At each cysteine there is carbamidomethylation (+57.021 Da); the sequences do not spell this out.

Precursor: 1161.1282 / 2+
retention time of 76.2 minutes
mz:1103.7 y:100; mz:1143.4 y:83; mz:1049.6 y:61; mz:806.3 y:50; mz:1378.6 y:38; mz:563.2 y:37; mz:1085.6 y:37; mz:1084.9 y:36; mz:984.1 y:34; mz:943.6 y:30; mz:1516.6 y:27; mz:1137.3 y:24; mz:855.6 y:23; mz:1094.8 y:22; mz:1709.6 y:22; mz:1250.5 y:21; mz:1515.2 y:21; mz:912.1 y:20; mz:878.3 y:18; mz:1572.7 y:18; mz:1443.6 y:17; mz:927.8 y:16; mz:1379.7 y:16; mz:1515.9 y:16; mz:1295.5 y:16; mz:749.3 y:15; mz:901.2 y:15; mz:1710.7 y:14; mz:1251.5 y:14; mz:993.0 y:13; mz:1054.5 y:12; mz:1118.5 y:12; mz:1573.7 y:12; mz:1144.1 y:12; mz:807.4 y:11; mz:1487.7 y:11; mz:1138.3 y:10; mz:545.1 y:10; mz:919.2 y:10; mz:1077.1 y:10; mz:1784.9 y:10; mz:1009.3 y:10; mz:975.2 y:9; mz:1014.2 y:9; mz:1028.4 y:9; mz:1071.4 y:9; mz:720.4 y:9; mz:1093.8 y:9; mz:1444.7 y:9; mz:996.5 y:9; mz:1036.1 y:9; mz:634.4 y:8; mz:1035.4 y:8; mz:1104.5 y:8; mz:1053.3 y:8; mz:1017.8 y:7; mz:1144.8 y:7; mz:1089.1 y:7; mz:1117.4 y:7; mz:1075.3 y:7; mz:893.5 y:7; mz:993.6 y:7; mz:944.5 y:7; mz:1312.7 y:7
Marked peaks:
mz,ion
749.3,b7
806.3,y8
807.4,y8 M+1
855.6,y15++
878.3,b8
912.1,y16++
943.6,y9
944.5,y9 M+1
993.0,b18++
1009.3,b9
1017.8,y18++
1049.6,b19++
1054.5,y10-NH3
1071.4,y10
1075.3,y19++
1084.9,b20++
1103.7,y20++
1137.3,b10
1138.3,b10 M+1
1250.5,b11
1251.5,b11 M+1
1295.5,y12-NH3
1312.7,y12
1378.6,b12
1379.7,b12 M+1
1443.6,y13
1444.7,y13 M+1
1487.7,a13
1572.7,y14
1573.7,y14 M+1
1709.6,y15
1710.7,y15 M+1
1784.9,b16
Potential peptides: {"DGNVLLHEMQIQHPTASLIAK[+6.0201]": 0.70, "DGNVLLHEMQIQHPTASIIAK[+6.0201]": 0.30}
Precursor neutral mass: 2320.242 Da

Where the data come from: Organism(s): Mus musculus. The sample: strain: TtT/GF; material: cultured cells; silac mix: vehicle (light) and SB431542 TGFβ receptor I inhibitor (heavy); fraction: fraction 12. Protease for the digest: trypsin. The mass spectrometer was LTQ Orbitrap. The fragment scans are low resolution (about ±0.5 m/z).